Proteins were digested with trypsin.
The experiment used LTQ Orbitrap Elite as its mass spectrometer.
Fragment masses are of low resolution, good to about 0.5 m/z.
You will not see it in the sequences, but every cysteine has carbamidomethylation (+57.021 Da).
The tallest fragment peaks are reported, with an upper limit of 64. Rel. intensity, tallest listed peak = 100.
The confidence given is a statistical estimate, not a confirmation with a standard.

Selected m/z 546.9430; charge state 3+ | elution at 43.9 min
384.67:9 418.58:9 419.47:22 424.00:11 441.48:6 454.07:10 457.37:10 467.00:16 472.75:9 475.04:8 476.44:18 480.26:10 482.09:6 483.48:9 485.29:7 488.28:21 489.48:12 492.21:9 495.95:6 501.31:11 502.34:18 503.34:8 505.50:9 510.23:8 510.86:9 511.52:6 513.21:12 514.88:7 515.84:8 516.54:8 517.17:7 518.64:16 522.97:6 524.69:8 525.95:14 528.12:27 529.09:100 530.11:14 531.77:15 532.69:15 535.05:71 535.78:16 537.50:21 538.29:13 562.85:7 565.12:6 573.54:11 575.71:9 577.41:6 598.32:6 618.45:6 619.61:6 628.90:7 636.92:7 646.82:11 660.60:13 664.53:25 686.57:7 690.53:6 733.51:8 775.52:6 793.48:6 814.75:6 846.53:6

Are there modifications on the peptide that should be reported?
No, none to report.

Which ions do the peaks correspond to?
- 476.44: y4
- 577.41: y5 +T
- 664.53: y6 +S
- 793.48: y7 +E
- 454.07: y8++ +L
- 510.86: y9++ +N
- 419.47: b3 +RFD
- 846.53: b7
- 424.00: b7++
- 488.28: b4-H2O or b8++

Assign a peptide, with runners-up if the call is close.
RFDSINLESTETAR
Probability correct: 99%
Alternatives: none in contention